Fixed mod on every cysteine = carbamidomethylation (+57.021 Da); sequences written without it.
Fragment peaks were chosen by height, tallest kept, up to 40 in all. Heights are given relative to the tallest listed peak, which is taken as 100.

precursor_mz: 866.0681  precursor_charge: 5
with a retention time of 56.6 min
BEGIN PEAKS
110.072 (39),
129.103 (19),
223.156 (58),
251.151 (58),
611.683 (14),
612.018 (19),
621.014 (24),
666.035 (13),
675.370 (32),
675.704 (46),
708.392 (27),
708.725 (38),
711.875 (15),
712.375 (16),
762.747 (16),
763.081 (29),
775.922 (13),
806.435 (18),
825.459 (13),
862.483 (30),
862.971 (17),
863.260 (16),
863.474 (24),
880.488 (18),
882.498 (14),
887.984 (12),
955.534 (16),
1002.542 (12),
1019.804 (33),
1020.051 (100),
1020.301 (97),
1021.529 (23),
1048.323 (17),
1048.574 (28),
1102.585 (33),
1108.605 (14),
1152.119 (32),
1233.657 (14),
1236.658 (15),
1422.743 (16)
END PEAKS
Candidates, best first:
1. HIALLGFEKRFVPSQHYVYMFLVKWQDLSEKVVYR (prob. 90%)
Elemental formula: C207H309N51O49S
Calculated mass: 4325.2976 Da
Intensity explained: 58%
From protein: Neutrophil cytosol factor 1 (NCF1, P14598)
Protein positions: 8-42
Protein's organism: Homo sapiens
Measured neutral mass: 4325.304 Da
Residues the ladder does not order: H1-I2, A3-Q15, F21-L22, D27-L28, S29-R35
Explained peaks:
imm H	110.072
a2	223.156
b2	251.151
b16(3+)	621.014
b17(3+)	675.370
b17(3+) iso1	675.704
b18(3+)	708.392
b18(3+) iso1	708.725
y11(2+)	711.875
y11(2+) iso1	712.375
b19(3+)	762.747
b19(3+) iso1	763.081
y12(2+)	775.922
y13(2+)	825.459
b15(2+)	862.483
b8-H2O	863.474
y7	880.488
y15(2+)	955.534
y17(2+)	1102.585
y9	1108.605
y18(2+)	1152.119
y19(2+)	1233.657
y10	1236.658
y11	1422.743

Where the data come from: Sample species: Homo sapiens. The enzyme used for digestion was trypsin. The data were collected using HCD fragmentation.